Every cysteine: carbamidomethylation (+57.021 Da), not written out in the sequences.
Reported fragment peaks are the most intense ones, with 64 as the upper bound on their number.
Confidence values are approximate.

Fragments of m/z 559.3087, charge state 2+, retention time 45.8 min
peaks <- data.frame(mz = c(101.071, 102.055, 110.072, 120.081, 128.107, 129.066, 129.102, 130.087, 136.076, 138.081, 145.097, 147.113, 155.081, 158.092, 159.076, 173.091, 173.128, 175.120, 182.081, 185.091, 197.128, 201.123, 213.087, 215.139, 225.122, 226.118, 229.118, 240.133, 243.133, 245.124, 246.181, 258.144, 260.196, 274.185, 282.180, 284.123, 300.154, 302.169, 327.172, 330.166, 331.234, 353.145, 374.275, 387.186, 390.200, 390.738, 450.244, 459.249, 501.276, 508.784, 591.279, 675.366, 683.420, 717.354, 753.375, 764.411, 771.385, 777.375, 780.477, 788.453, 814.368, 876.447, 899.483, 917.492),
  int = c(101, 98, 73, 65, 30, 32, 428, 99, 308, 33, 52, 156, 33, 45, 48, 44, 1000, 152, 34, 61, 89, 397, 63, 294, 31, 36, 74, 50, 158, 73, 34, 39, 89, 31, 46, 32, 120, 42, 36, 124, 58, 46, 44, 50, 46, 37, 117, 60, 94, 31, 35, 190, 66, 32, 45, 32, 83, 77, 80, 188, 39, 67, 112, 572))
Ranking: {"TVEIN[Deamidated]GEKVK": "95%"}
Molecular formula: C48H84N12O18
Theoretical neutral mass: 1116.6027 Da
Mass error: +0.2 ppm
Explained intensity: 62%
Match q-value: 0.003
Precursor neutral mass: 1116.603 Da
Fragment matches: {"102.055": "imm(E)", "129.102": "y1-H2O", "130.087": "y1-NH3", "147.113": "y1", "173.128": "a2", "201.123": "b2", "215.139": "internal EI-CO", "225.122": "internal EI-H2O", "229.118": "internal VE", "240.133": "internal EK-H2O", "243.133": "internal EI", "246.181": "y2", "258.144": "internal EK", "302.169": "a3", "330.166": "b3", "374.275": "y3", "450.244": "y8-H2O(2+)", "459.249": "y8(2+)", "508.784": "y9(2+)", "675.366": "y6", "788.453": "y7", "899.483": "y8-H2O", "917.492": "y8"}

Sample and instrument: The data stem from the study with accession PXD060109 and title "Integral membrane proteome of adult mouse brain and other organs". The sample originates from Mus musculus. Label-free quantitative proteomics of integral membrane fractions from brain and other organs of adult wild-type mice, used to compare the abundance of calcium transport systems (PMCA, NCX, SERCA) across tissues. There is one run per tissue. The sample: genotype: wild type; material: forebrain; extract: integral membrane fraction (carbonate-extracted); time: adult. Digestion: trypsin.